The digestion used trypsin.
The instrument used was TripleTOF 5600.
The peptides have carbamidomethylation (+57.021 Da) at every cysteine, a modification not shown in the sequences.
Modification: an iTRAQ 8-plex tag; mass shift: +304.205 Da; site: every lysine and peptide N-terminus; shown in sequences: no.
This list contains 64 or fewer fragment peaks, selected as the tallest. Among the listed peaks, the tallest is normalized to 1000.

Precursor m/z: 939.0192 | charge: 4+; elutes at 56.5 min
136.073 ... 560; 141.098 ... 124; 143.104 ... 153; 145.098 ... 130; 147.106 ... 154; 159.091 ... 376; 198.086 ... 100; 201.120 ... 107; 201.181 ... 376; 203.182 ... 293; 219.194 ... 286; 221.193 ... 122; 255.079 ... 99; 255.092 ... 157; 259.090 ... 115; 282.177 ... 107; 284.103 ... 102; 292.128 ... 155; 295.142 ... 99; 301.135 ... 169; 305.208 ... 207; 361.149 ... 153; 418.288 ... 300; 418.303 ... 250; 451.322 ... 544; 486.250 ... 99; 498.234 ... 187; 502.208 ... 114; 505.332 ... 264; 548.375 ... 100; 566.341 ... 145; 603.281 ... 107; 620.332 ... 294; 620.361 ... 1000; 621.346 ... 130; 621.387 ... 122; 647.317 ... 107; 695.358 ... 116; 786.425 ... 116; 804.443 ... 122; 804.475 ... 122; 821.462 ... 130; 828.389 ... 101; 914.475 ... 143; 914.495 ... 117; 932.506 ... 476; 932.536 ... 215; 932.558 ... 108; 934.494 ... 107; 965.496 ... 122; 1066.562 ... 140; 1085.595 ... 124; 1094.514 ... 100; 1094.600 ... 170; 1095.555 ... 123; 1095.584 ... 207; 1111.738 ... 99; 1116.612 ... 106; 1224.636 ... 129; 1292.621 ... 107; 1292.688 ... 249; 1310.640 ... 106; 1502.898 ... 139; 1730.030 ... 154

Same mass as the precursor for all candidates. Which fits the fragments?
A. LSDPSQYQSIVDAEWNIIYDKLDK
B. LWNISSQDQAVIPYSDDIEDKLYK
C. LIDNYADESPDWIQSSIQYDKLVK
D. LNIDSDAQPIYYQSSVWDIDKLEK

Best fit: A
In terms of matched b and y ions, the counts are 12 for A, 2 for B, 2 for C and 2 for D.

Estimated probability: 99%
Ions assigned: b3 (620.361); immonium Y (136.073); y1 (451.322); b6 (932.506); immonium W (159.091); b2 (505.332); b1 (418.303); y9 (1730.030); y2 (566.341); y7 (1502.898); b7 (1095.555); b5 (804.443); b6-H2O (914.495); b5-H2O (786.425); precursor-H2O++++ (934.494); b9-H2O (1292.621); b9 (1310.640); y4 (1111.738)